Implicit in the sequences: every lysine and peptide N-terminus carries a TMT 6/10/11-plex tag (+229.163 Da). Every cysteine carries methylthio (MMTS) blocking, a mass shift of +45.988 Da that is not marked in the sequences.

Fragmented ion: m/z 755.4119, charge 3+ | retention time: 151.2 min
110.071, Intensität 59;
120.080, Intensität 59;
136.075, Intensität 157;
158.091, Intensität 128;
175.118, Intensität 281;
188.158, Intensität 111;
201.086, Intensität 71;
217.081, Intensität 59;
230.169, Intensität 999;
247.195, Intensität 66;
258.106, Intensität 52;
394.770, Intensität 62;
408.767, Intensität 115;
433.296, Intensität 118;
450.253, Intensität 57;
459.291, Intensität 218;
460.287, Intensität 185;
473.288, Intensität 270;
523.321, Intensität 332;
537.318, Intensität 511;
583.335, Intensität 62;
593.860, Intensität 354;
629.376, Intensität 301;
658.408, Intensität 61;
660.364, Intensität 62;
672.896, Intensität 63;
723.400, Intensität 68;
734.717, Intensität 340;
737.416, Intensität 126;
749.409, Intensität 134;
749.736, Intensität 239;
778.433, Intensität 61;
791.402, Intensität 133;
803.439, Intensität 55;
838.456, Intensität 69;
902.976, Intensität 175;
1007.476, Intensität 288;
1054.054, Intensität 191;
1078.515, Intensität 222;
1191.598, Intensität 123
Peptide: KTQEQLASEMAELTAR
Reliability: confident
Modifications: only the fixed ones; Chemical formula: C90[13C]8H168N24[15N]2O32S; Theoretical neutral mass: 2263.2248 Da; Precursor neutral mass: 2263.214 Da
Peak annotations: 158.091: y1-NH3; 175.118: y1; 201.086: int(AE); 217.081: int(SE); 230.169: cleaved tag; 258.106: int(QE); 408.767: b3++; 460.287: y4; 473.288: b4++; 537.318: b5++; 593.860: b6++; 629.376: b7++; 660.364: y6; 672.896: b8++; 737.416: b9++; 749.409: precursor-H2O+++; 749.736: precursor-NH3+++; 791.402: y7; 838.456: b11++; 902.976: b12++; 1007.476: y9; 1078.515: y10; 1191.598: y11

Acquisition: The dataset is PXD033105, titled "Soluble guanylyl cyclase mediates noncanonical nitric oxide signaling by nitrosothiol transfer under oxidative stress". The study's record names Mus musculus and Rattus norvegicus. The digesting enzyme was trypsin. Instrument: Q Exactive HF.